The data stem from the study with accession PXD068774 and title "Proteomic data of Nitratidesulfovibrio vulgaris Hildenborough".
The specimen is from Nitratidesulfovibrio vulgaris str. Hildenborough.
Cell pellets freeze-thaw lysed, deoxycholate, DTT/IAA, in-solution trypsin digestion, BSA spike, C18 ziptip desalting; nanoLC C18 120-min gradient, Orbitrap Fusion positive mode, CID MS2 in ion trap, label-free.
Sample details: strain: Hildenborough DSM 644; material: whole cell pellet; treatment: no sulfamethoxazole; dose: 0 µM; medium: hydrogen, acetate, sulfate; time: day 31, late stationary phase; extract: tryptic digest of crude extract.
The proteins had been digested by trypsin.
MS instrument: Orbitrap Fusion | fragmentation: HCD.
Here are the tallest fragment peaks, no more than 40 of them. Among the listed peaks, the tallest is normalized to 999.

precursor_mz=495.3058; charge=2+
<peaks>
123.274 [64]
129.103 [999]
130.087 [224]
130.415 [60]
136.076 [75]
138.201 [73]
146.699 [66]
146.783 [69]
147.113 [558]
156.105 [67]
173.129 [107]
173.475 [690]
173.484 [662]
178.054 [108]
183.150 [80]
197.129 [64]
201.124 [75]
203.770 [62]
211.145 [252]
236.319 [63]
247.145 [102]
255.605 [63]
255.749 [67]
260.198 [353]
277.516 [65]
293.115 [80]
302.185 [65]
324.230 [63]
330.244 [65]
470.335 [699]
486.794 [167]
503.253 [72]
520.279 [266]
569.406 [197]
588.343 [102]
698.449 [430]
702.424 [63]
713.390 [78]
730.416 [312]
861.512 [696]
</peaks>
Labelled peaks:
y1-H2O+	129.10
y4+	470.34
y7+	861.51
y1+	147.11
y6+	698.45
y2+	260.20
b6+	730.42
b4+	520.28
internal PI	211.15
y1-NH3+	130.09
y5+	569.41
precursor-NH3++	486.79
internal PI-CO	183.15
internal YE	293.12
b6-NH3+	713.39
Y immonium	136.08
b4-NH3+	503.25
internal VP	197.13
internal PII	324.23
a6+	702.42
Best match: KYEVPIIK
Confidence: 99%
Calculated mass: 988.5957 Da
Intensity explained: 68%
From protein: Sulfite reductase, assimilatory-type (DVU_1597, Q05805)
Position in protein: 42-49
Neutral mass: 988.597 Da
Order taken from the database: P5-I6